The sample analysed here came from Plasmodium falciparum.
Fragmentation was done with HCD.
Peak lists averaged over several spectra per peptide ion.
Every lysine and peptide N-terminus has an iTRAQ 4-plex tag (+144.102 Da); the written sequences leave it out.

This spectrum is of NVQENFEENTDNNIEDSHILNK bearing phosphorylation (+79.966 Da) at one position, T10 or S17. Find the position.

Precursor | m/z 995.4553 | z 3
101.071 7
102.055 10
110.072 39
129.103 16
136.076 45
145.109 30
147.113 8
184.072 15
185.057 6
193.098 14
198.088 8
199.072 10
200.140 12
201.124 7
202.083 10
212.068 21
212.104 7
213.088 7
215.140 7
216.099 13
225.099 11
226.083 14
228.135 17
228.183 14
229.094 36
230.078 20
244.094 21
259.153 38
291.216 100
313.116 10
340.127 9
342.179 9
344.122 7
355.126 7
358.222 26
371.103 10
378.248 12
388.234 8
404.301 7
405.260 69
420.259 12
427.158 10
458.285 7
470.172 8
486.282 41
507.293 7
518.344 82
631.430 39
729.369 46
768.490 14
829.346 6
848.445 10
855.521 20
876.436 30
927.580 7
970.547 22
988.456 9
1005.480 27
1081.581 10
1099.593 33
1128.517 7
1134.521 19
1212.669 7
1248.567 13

The ion evidence from y6 at 855.521, y7 at 970.547 and y8 at 1099.593 matches a modified T10 and not a modification on S17. NVQENFEENT[Phospho]DNNIEDSHILNK, modified at T10.

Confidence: 0.99
Annotation: 101.071 (imm Q) | 102.055 (imm E) | 110.072 (imm H) | 145.109 (cleaved tag) | 200.140 (int VQ-CO) | 202.083 (int DN-CO) | 216.099 (int EN-CO) | 225.099 (int SH) | 226.083 (int EN-H2O) | 228.135 (int VQ) | 229.094 (int NN) | 230.078 (int DN) | 244.094 (int EN) | 259.153 (b1) | 291.216 (y1) | 340.127 (int DSH) | 342.179 (int NNI) | 344.122 (int DNN) | 358.222 (b2) | 388.234 (y2-NH3) | 405.260 (y2) | 458.285 (a3) | 486.282 (b3) | 518.344 (y3) | 631.430 (y4) | 729.369 (b5) | 768.490 (y5) | 848.445 (a6) | 855.521 (y6) | 876.436 (b6) | 970.547 (y7) | 988.456 (b7-NH3) | 1005.480 (b7) | 1081.581 (y8-H2O) | 1099.593 (y8) | 1134.521 (b8) | 1212.669 (y9) | 1248.567 (b9)